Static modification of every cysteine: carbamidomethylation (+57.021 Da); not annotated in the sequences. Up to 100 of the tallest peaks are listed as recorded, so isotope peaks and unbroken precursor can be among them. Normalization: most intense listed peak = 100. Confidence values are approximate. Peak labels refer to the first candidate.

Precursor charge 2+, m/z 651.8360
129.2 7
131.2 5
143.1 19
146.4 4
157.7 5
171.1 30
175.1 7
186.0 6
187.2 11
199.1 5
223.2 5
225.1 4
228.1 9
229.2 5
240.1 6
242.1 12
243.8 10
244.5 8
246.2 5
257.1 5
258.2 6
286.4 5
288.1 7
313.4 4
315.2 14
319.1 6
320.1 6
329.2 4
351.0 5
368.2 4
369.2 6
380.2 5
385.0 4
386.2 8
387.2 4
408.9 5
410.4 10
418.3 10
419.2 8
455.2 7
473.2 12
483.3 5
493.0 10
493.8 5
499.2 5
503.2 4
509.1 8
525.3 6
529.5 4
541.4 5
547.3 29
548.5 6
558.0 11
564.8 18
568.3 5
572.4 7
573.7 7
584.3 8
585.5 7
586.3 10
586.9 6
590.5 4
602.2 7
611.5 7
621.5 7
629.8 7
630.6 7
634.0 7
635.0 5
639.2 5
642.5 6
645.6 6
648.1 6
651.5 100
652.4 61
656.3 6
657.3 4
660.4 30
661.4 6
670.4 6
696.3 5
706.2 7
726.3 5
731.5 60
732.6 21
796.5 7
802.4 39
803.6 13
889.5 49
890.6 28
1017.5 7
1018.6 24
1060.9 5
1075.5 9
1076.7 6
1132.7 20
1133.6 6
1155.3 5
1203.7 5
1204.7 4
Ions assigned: 143.1 [a2]; 171.1 [b2]; 175.1 [y1]; 228.1 [b3]; 246.2 [y2]; 386.2 [a5]; 418.3 [y4]; 473.2 [a6]; 483.3 [b6-18]; 547.3 [y5]; 548.5 [y5 iso1]; 572.4 [b7]; 660.4 [y6]; 661.4 [y6 iso1]; 731.5 [y7]; 732.6 [y7 iso1]; 802.4 [y8]; 803.6 [y8 iso1]; 889.5 [y9]; 890.6 [y9 iso1]; 1018.6 [y10]; 1075.5 [y11]; 1076.7 [y11 iso1]; 1132.7 [y12]; 1133.6 [y12 iso1]; 1203.7 [y13]; 1204.7 [y13 iso1]
Top candidate: VAGGESAAIETAAR
Probability correct: 99%
Modified residues: none
Theoretical neutral mass: 1301.6575 Da
Error: -0.1 ppm
Explained intensity: 43%
Bonds covered: 12 of 13
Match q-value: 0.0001
Source protein: Putative cystathionine gamma-synthase, PLP-dependent (MetB) (TK0001_2924, A0A2N9AQA8)
Position in protein: 333-346
Organism: Methylorubrum extorquens
Observed mass: 1301.657 Da
Order not fixed by the main ion series: T11-A12

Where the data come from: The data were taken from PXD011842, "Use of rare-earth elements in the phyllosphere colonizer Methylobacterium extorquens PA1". Origin (species): Methylorubrum extorquens PA1. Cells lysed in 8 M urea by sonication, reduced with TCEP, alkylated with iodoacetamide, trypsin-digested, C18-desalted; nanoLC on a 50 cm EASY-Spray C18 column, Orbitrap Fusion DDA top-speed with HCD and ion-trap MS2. Sample conditions: strain: PA1; material: bacterial cells; setting: in planta (Arabidopsis thaliana phyllosphere). Protease: trypsin. How were the spectra acquired? On Orbitrap Fusion, using HCD. Low-resolution MS/MS; allow 0.5 m/z on fragment masses.